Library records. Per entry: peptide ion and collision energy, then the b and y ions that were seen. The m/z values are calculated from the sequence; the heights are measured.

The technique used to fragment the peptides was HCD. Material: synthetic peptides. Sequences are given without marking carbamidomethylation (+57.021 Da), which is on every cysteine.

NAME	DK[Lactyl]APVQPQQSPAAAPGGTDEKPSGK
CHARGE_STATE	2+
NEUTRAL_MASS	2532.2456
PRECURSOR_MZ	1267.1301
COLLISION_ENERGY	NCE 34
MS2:
[1072.527:1000] = y11
[1073.524:829] = b21^2+
[387.187:813] = b3
[388.219:539] = y4
[316.150:507] = b2
[1382.691:301] = y15
[1143.564:292] = y12

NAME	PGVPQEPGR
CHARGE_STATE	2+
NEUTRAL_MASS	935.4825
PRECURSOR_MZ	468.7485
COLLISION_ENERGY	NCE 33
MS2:
[683.347:1000] = y6
[155.081:622] = b2
[342.177:237] = y6^2+
[254.150:173] = b3
[329.193:152] = y3
[839.437:143] = y8
[175.119:80] = y1
[586.294:78] = y5
[458.236:59] = y4
[782.416:31] = y7
[391.711:10] = y7^2+
[351.203:8] = b4
[608.304:8] = b6
[232.140:7] = y2

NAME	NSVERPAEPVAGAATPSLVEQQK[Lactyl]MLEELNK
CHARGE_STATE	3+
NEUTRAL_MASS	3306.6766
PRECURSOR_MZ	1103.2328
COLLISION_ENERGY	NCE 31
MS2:
[604.307:1000] = b12^2+
[883.427:779] = b8
[639.826:633] = b13^2+
[261.156:632] = y2
[632.325:608] = y5
[503.282:572] = y4
[1461.725:562] = y11
[929.485:522] = y15^2+
[675.344:521] = b14^2+
[147.113:447] = y1
[1450.729:439] = b15
[1076.566:434] = y8
[666.845:431] = y10^2+
[1349.681:420] = b14
[725.868:405] = b15^2+
[374.240:398] = y3
[586.294:381] = b5
[1150.585:367] = b11
[745.409:366] = y6
[540.278:317] = b10^2+
[1079.548:309] = b10
[1079.557:309] = y19^2+
[876.450:269] = y7
[1204.624:267] = y9
[1857.963:265] = y15
[980.009:244] = y16^2+
[301.151:225] = b3
[1560.794:213] = y12
[923.987:207] = b19^2+
[817.910:202] = b17^2+
[754.384:179] = b7
[575.796:130] = b11^2+
[442.217:93] = b8^2+
[1216.624:83] = b23^2+
[430.193:83] = b4
[980.480:81] = b9
[1116.566:78] = b22^2+
[1052.537:64] = b21^2+
[202.082:58] = b2
[342.177:53] = b6^2+
[1959.010:50] = y16
[1278.644:43] = b13
[1747.897:34] = b18
[490.743:25] = b9^2+
[774.394:23] = b16^2+
[1634.813:18] = b17
[1439.753:12] = y26^2+

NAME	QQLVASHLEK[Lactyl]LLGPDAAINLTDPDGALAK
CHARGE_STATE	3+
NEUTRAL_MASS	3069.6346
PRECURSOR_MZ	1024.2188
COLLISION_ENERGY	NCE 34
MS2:
[671.372:1000] = y7
[1006.532:327] = b9
[459.293:285] = y5
[1114.574:274] = y11
[1000.531:218] = y10
[1319.732:212] = b11
[603.828:183] = b10^2+
[887.447:183] = y9
[1227.658:178] = y12
[786.399:161] = y8

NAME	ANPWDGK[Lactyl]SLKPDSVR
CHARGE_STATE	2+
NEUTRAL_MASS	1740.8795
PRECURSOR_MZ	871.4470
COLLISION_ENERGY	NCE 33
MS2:
[778.907:1000] = y13^2+
[573.299:672] = y5
[1273.675:475] = y11
[1158.648:445] = y10
[901.510:399] = y8
[361.219:264] = y3
[701.394:207] = y6
[186.087:167] = b2
[579.828:157] = y10^2+
[175.119:150] = y1
[814.478:141] = y7
[730.381:132] = y12^2+
[1459.754:128] = y12
[1556.807:120] = y13
[1101.626:101] = y9
[637.341:76] = y11^2+
[283.140:71] = b3
[841.384:54] = b7
[835.928:33] = y14^2+
[476.246:25] = y4
[1381.675:25] = b12
[274.187:20] = y2
[469.219:17] = b4
[584.246:16] = b5
[1041.500:15] = b9
[928.416:13] = b8

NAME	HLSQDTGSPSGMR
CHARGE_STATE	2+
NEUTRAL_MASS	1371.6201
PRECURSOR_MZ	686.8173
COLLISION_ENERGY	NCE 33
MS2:
[251.150:1000] = b2
[466.241:943] = b4
[175.119:566] = y1
[581.268:424] = b5
[338.182:157] = b3
[363.181:70] = y3